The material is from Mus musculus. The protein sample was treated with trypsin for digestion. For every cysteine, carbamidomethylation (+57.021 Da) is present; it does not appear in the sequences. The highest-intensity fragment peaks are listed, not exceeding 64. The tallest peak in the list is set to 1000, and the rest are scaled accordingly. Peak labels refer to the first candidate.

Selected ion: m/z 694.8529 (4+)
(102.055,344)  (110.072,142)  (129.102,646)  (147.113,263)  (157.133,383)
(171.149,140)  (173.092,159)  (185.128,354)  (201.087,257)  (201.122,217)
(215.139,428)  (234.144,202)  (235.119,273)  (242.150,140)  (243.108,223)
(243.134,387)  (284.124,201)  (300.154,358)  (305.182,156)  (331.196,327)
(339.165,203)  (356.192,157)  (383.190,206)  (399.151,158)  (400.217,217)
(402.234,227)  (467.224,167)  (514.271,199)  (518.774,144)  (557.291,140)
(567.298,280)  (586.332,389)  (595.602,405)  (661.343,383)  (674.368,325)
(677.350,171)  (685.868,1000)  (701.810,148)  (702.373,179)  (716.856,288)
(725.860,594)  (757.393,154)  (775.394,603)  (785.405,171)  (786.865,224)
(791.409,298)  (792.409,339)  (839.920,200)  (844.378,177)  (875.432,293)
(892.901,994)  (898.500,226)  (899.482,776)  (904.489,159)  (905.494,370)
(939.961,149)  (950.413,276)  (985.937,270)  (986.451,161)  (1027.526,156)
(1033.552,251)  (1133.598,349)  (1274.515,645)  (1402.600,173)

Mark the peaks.
102.055 = Imm-E | 110.072 = Imm-H | 129.102 = y1-H2O+ | 147.113 = y1+ | 215.139 = a2+ | 243.134 = b2+ | 300.154 = VEA internal | 331.196 = TKT internal | 400.217 = b7++ | 514.271 = b9++ | 518.774 = y9++ | 567.298 = y10++ | 661.343 = y12++ | 674.368 = y6+ | 702.373 = b6+ | 716.856 = y13-H2O++ | 725.860 = y13++ | 775.394 = y14++ | 785.405 = y7-NH3+ | 839.920 = y15++ | 875.432 = y16++ | 898.500 = b8+ | 899.482 = y8+ | 939.961 = y17++ | 1027.526 = b9+ | 1133.598 = y10+

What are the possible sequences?
LETKTEPVEAEVESTPHPQPLSTEK (confidence 99%)
Apparently also in the isolation window: QNLQICVQVASK/2 at m/z 694.37, with 234.144 = y2+ | 243.108 = b2+ | 305.182 = y3+ | 356.192 = b3+ | 791.409 = y7+ | 904.489 = y8+